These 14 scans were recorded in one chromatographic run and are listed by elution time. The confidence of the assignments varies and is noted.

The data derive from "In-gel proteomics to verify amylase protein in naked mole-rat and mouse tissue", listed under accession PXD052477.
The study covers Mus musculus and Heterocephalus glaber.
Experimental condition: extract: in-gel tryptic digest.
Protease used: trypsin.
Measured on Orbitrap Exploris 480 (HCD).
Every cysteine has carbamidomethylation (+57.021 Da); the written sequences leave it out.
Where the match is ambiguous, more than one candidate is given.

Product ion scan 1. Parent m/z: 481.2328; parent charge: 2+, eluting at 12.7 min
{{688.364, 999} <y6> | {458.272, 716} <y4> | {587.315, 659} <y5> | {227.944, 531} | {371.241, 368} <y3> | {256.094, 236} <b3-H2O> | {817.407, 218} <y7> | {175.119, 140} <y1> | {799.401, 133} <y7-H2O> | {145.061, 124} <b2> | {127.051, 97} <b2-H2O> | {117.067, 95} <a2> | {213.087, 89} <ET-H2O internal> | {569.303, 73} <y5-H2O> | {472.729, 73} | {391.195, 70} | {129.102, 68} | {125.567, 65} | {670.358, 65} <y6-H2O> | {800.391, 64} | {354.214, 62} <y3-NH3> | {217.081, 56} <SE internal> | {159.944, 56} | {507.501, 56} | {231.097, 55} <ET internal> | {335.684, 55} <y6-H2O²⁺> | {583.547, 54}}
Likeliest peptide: GSETESPVR [secure]
Mass error: -0.2 ppm | Bond coverage: 6 of 8 | Termini: one end was not made by the enzyme

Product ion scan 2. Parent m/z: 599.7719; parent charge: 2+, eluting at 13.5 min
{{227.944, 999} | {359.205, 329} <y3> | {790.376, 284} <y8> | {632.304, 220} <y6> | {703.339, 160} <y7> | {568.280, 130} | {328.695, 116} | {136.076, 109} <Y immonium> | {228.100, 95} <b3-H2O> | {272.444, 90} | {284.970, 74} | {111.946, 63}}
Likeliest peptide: ASSYSASADPSR [probable]
Mass error: +2.5 ppm | Bond coverage: 4 of 11 | Source protein: Enoyl-[acyl-carrier-protein] reductase, mitochondrial (Mecr, A0AAX6QXS7) | Termini: one end was not made by the enzyme

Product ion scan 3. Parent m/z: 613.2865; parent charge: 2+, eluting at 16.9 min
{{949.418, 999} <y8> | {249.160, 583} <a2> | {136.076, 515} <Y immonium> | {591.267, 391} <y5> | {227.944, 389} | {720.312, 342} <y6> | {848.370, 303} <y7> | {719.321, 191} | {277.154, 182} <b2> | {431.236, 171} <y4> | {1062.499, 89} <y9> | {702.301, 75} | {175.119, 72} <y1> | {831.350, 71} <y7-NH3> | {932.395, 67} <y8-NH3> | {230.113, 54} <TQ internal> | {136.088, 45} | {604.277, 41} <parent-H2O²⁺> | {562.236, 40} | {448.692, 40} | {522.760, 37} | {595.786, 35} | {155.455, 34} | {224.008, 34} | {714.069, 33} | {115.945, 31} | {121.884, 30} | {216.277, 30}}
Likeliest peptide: YLTQQ(deam)CGAQR [probable]; else YLTQ(deam)QCGAQR [outside chance]
The fragments leave the site open.
Mass error: +2.2 ppm | Bond coverage: 7 of 9 | Source protein: Carboxymethylenebutenolidase homolog (Cmbl, G5B709)

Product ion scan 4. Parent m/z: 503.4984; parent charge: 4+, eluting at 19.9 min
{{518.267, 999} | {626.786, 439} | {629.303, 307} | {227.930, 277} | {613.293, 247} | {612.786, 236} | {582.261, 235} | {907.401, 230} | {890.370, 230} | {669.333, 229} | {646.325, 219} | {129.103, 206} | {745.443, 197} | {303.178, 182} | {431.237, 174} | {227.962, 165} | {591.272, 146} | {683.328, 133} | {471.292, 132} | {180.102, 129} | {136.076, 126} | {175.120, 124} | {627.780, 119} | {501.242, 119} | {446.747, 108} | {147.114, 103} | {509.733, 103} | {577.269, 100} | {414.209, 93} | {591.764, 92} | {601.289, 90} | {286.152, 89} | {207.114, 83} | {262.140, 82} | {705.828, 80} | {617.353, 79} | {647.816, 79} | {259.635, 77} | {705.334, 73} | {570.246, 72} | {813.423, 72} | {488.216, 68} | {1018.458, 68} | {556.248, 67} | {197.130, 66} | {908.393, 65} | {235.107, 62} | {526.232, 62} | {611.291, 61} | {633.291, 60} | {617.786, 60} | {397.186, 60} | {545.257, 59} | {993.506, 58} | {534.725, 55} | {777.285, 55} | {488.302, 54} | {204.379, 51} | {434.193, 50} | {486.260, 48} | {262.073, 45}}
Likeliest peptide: unidentified

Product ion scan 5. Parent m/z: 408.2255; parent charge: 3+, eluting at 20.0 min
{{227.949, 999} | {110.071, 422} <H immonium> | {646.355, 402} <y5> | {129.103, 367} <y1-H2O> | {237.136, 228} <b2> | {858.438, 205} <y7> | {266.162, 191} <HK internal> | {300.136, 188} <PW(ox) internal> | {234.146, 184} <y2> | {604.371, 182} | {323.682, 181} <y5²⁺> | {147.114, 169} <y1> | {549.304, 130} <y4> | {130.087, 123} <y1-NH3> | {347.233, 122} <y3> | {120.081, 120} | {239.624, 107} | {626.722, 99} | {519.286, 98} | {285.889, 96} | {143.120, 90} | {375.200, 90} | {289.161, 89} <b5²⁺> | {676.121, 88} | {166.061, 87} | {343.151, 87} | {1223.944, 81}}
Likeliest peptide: VHKPDPW(ox)LSK [favoured]

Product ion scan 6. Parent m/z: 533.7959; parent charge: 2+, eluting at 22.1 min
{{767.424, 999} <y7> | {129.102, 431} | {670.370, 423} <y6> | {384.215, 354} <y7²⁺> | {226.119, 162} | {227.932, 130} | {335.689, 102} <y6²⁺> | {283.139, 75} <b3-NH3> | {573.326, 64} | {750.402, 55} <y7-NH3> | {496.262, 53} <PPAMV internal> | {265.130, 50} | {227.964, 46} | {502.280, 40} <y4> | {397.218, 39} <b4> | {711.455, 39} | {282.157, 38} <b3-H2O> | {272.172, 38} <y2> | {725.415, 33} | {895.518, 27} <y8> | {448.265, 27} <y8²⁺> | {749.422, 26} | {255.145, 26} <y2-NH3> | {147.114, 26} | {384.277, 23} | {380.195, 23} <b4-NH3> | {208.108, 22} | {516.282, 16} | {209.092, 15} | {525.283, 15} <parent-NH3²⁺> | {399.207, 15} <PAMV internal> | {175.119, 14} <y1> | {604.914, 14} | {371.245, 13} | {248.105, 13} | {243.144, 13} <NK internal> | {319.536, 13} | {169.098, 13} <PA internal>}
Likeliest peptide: GNKPPAMVPR [secure]
Mass error: +1.8 ppm | Bond coverage: 6 of 9 | Source protein: Glutathione S-transferase kappa (Gstk1, A0AAX6RII6) | Termini: one end was not made by the enzyme

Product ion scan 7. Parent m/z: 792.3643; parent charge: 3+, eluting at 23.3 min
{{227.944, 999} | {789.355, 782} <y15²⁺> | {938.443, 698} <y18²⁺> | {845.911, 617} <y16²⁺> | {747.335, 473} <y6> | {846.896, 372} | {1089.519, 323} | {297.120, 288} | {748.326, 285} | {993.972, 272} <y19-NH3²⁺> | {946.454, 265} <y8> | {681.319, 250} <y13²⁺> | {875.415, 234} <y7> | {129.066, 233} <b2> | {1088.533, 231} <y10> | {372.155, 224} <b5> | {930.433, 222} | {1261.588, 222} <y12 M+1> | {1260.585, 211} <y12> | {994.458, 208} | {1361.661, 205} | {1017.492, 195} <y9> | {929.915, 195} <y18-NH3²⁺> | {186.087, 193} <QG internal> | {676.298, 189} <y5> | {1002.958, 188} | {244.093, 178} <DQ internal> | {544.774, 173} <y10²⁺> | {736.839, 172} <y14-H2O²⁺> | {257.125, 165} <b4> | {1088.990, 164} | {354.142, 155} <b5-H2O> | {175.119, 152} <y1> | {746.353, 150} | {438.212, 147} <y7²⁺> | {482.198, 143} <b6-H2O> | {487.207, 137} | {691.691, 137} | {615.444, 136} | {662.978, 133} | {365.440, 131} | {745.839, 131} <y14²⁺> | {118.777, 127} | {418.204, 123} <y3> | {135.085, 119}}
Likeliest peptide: GAAGDQGQLSETGDAAAKAQ(deam)EENR [favoured]; else GAAGDQGQLSETGDAAAKAQEEN(deam)R [outside chance]
The fragments leave the site open.
Source protein: B-cell receptor-associated protein (Bcap31, A0AAX6SFM9)

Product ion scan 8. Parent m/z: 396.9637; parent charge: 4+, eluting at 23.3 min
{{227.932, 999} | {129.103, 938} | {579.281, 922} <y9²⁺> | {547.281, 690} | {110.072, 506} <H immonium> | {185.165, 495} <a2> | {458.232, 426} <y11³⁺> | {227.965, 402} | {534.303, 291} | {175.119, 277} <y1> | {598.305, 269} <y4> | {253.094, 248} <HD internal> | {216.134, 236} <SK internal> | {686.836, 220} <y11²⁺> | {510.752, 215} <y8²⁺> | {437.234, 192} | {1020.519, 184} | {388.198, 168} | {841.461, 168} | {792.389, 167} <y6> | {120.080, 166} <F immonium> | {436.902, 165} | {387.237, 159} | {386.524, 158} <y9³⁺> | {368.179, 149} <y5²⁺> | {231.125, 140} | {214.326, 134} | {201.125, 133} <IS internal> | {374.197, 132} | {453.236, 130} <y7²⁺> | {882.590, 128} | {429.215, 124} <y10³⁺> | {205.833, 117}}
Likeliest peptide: VISKHDLGHFM(diox)LR [probable]
Mass error: +0.9 ppm | Bond coverage: 9 of 12

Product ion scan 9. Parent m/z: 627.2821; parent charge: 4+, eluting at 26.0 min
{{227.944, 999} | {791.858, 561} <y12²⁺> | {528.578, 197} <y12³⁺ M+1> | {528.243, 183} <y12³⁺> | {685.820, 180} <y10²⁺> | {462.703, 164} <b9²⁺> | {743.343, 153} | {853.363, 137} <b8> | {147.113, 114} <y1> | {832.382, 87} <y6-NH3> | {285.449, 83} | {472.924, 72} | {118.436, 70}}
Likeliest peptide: RYTM(ox)GGGNAPDYDRSQW(diox)LNEK [outside chance]

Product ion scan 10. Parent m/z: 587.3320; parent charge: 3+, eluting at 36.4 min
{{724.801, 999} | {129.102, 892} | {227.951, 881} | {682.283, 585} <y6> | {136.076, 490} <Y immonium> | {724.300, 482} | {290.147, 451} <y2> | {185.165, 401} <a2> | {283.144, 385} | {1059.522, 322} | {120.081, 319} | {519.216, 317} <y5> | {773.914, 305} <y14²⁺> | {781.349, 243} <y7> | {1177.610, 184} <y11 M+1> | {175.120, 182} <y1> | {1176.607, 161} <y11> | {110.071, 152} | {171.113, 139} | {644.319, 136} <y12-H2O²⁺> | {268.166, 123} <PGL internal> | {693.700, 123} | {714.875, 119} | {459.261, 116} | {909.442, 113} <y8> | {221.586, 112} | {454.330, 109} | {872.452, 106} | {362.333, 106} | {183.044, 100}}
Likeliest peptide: LVKLEPGLKVYGGDDR isolated at M+1 [secure]
Bond coverage: 8 of 15

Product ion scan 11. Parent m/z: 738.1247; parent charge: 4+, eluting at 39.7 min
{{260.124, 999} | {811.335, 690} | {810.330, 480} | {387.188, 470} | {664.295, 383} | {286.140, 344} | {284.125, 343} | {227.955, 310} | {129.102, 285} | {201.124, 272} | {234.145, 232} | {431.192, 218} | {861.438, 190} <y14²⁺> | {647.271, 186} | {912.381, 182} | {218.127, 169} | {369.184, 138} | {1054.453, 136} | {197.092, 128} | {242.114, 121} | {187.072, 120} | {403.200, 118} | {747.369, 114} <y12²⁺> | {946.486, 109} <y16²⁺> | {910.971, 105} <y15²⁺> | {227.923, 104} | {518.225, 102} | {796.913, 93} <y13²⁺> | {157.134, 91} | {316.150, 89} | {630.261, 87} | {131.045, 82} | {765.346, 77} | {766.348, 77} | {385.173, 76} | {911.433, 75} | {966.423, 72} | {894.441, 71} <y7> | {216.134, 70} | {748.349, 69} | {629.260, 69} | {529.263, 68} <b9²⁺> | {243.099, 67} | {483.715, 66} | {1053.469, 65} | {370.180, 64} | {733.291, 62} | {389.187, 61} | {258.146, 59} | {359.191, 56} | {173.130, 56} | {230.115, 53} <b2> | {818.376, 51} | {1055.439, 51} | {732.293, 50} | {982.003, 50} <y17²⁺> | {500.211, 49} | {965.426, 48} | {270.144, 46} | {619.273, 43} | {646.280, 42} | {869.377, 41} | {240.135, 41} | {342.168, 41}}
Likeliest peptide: TQKEIEQEAAVEVSQLRDPQHDLER isolated at M+1 [probable]
Bond coverage: 8 of 24 | Source protein: Cytochrome b-c1 complex subunit Rieske, mitochondrial (UQCRFS1, G5BL47)

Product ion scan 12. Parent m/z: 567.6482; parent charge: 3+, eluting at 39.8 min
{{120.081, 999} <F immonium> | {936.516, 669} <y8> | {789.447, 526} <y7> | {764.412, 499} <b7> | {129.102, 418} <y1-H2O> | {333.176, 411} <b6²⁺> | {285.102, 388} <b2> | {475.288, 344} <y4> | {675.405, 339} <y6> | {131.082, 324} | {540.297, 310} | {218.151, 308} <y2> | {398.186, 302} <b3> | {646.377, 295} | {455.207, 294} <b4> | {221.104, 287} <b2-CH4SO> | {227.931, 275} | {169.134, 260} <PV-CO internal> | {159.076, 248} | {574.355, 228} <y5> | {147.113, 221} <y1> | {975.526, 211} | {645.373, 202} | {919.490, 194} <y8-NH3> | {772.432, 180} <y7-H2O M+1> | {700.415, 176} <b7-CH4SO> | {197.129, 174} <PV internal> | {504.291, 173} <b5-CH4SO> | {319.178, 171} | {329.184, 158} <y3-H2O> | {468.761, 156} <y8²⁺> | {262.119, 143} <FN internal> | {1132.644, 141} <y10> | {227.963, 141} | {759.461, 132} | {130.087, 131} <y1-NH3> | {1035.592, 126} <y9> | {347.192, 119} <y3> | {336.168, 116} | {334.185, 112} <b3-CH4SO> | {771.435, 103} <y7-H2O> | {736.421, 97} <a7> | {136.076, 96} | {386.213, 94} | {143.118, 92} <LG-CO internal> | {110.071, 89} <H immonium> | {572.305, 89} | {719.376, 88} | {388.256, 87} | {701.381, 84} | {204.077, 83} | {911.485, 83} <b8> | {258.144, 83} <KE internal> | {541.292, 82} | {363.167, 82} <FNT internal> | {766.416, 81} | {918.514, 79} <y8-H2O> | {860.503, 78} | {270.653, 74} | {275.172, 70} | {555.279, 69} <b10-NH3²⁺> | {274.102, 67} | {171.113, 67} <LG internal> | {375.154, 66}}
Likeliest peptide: M(ox)HLGLPVFNTVKEAK isolated at M+1 [secure]
Bond coverage: 13 of 14 | Source protein: Succinate--CoA ligase [ADP/GDP-forming] subunit alpha, mitochondrial (SUCLG1, G5BVG8)

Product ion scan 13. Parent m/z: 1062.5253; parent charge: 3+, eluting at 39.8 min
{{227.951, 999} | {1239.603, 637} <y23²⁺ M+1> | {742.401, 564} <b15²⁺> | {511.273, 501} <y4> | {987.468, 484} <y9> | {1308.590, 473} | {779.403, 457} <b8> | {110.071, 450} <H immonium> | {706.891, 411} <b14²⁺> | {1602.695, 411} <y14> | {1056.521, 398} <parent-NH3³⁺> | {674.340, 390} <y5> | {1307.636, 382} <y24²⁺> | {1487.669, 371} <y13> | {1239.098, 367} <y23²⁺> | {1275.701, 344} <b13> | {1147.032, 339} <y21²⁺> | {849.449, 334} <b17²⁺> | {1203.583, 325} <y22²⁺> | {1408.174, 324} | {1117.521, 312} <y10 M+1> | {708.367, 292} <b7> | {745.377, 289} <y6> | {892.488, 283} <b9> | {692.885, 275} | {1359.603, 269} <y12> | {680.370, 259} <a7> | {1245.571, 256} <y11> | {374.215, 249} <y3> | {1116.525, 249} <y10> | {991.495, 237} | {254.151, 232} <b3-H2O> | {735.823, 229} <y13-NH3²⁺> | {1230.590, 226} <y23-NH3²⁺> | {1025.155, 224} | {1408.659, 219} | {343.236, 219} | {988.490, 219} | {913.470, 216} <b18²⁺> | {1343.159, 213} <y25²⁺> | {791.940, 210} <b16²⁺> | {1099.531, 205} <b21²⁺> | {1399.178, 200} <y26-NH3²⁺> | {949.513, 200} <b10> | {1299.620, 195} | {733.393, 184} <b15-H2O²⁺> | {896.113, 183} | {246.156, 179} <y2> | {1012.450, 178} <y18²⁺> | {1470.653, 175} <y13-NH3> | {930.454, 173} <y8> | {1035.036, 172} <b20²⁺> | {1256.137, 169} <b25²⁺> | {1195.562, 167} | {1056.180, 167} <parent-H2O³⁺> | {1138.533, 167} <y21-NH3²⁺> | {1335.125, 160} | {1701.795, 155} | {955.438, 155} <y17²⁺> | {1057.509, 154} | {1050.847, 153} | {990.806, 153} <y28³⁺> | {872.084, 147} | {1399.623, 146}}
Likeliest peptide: LTGVEAHALGLVNHAVDQNEEGNAAYHQAR isolated at M+1 [secure]
Bond coverage: 23 of 29

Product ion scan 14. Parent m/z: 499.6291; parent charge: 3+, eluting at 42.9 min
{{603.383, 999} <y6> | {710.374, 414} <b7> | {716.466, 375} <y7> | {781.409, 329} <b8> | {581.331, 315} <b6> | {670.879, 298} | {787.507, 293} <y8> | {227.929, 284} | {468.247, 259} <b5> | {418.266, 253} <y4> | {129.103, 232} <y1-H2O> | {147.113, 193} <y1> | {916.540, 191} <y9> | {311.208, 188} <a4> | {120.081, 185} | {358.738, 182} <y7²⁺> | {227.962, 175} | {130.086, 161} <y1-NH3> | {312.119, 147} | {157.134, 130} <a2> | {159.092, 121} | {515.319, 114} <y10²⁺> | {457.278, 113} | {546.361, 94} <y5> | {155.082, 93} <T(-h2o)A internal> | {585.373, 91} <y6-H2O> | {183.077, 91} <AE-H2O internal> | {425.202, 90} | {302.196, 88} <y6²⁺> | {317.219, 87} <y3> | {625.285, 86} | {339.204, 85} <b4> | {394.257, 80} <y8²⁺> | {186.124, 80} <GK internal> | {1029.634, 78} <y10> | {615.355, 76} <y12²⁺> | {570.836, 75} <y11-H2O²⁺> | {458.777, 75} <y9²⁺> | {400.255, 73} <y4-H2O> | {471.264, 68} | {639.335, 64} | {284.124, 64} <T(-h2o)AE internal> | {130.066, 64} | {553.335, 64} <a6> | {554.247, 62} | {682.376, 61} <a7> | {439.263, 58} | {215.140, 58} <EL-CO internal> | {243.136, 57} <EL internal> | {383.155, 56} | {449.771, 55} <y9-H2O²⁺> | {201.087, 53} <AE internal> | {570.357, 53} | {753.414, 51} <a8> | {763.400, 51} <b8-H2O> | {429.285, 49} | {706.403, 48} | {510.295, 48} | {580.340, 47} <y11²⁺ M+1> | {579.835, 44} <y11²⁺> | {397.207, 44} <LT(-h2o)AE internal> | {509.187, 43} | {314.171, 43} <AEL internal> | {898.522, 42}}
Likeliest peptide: ALT(-h2o)AELEALGKTGIK [favoured]; else ALTAE(-h2o)LEALGKTGIK [outside chance]
The fragments leave the site open.